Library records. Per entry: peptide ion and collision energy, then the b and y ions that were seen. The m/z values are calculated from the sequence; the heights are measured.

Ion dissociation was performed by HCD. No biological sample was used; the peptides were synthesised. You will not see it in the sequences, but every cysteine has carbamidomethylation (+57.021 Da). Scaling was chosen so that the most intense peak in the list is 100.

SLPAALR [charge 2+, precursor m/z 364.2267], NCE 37
175.12[50] y1
201.12[5] b2
264.17[13] y5^2
288.20[6] y2
359.24[35] y3
430.28[100] y4
527.33[58] y5

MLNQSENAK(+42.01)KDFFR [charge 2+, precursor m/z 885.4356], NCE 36
175.12[51] y1
245.13[44] b2
322.19[12] y2
359.17[11] b3
469.26[100] y3
534.29[12] y8^2
584.28[64] y4
712.38[43] y5
882.48[45] y6
953.52[35] y7
1067.56[43] y8
1196.61[43] y9
1283.64[84] y10

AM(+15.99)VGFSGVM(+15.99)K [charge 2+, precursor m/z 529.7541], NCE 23
147.11[4] y1
219.08[68] b2
294.15[6] y2
318.15[29] b3
375.17[7] b4
420.72[3] y8^2
450.24[7] y4
494.24[19] y9^2
522.24[6] b5
537.27[17] y5
609.27[2] b6
684.34[13] y6
741.36[75] y7
765.36[2] b8
840.43[100] y8
912.40[2] b9

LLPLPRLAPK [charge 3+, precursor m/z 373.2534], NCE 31
147.11[4] y1
227.18[8] b2
244.17[15] y2
315.20[1] y3
341.22[15] y6^2
397.77[6] y7^2
446.29[19] y8^2
584.39[1] y5
681.44[100] y6
794.52[11] y7
891.58[1] y8

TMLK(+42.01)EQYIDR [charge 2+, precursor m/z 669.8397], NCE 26
175.12[13] y1
233.10[69] b2
290.15[21] y2
346.18[15] b3
403.23[16] y3
497.25[19] y7^2
516.29[19] b4
553.80[92] y8^2
566.29[28] y4
619.32[13] y9^2
645.33[8] b5
694.35[38] y5
773.39[4] b6
823.39[100] y6
936.45[4] b7
993.50[78] y7
1049.53[3] b8
1106.58[75] y8
1164.56[1] b9
1237.62[2] y9